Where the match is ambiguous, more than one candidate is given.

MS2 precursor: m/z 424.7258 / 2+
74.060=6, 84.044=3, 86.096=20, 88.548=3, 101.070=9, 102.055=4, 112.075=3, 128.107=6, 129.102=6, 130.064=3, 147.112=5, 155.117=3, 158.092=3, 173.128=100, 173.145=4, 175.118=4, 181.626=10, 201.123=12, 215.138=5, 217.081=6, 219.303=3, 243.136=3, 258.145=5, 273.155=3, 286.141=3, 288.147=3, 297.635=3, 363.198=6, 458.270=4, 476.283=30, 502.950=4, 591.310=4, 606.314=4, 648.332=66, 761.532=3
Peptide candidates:
1. TVGDLTSR (99%)
Mods: none; Error: -3.4 ppm; Matched intensity: 75%; Precursor neutral mass: 847.437 Da
Peak labels:
* 175.118 = y1 +R
* 363.198 = y3 +TS
* 476.283 = y4 +L
* 591.310 = y5 +D
* 648.332 = y6 +G
* 201.123 = b2 +TV
* 258.145 = b3 +G
* 158.092 = y1-NH3
* 458.270 = y4-H2O
* 74.060 = a1
* 173.128 = a2
* 215.138 = int. LT
* 286.141 = int. GDL
* 86.096 = immonium L/I

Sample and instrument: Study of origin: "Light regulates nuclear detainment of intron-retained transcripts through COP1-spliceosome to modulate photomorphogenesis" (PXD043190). Material from Arabidopsis thaliana was analysed. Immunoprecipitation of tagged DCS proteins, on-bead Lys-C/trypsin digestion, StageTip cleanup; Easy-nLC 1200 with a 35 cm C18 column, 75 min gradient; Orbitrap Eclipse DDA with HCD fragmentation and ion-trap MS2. Recorded for this sample: genotype: DCS2 overexpression (YFP tag); treatment: immunoprecipitation bait DCS2 (YFP tag). Peptides were produced with trypsin as the protease. Fragmented using HCD.